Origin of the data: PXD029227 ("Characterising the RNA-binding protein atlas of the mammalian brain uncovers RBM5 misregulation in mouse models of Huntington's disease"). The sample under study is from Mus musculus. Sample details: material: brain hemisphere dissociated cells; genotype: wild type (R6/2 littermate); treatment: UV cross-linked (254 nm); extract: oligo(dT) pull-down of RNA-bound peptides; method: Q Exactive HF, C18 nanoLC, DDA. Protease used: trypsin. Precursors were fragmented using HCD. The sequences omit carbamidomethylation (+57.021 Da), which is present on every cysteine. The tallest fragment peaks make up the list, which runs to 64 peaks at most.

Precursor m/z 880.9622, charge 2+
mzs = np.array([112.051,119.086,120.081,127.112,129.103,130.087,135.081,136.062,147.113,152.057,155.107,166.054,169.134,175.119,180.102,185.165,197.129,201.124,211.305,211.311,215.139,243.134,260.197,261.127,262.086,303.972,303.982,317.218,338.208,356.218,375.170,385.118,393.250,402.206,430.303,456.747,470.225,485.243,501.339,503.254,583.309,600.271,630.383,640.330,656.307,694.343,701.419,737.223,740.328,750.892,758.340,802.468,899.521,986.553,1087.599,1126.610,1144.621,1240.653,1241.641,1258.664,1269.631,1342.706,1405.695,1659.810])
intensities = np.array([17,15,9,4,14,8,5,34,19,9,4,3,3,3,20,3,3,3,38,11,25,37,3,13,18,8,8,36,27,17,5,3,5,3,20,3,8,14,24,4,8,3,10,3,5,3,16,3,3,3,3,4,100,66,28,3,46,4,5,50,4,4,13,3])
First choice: ELLM[Oxidation]NGTSPTAEAIGLK, probability 99%
Formula: C75H129N19O27S | Precursor error: +4.1 ppm | Protein match: Double-stranded RNA-binding protein Staufen homolog 2 (Stau2, Q8CJ67) | Location: 467-483 | Species: Mus musculus | Precursor neutral mass: 1759.910 Da
Assignments: 129.103: y1-H2O; 130.087: y1-NH3; 147.113: y1; 215.139: a2; 243.134: b2; 260.197: y2; 261.127: internal LM[Oxidation]; 262.086: internal M[Oxidation]N; 317.218: y3; 338.208: b3-H2O; 356.218: b3; 375.170: internal LM[Oxidation]N; 430.303: y4; 470.225: internal PTAEA; 485.243: b4-H2O; 501.339: y5; 503.254: b4; 583.309: internal PTAEAI; 600.271: b5-NH3; 630.383: y6; 656.307: b6-H2O; 694.343: y14-H2O++; 701.419: y7; 750.892: y15-H2O++; 758.340: b7-NH3; 802.468: y8; 899.521: y9; 986.553: y10; 1087.599: y11; 1126.610: y12-H2O; 1144.621: y12; 1240.653: y13-H2O; 1241.641: y13-NH3; 1258.664: y13; 1405.695: y14